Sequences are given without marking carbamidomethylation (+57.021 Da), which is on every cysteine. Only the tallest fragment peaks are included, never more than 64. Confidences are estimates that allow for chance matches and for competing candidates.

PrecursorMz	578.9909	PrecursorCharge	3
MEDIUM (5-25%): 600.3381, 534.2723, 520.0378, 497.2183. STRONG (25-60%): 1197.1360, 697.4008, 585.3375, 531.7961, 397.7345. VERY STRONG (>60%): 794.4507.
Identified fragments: {"600.3381": "y5", "697.4008": "y6 +P", "794.4507": "y7 +P", "397.7345": "y7²⁺", "585.3375": "b5"}
Peptide: KQQSLPSTAPPPQSLR [0.90]
Elemental formula: C75H127N23O24
Theoretical neutral mass: 1733.9424 Da
Mass error: +4.9 ppm
Intensity explained: 65%
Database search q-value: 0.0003
Precursor neutral mass: 1733.951 Da
Residues whose order the peaks leave open: K1-L5, P6-A9, P12-R16

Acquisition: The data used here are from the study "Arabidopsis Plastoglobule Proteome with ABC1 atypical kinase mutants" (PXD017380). Sampled organism(s): Arabidopsis thaliana. Protease used: trypsin. Instrument | Q Exactive.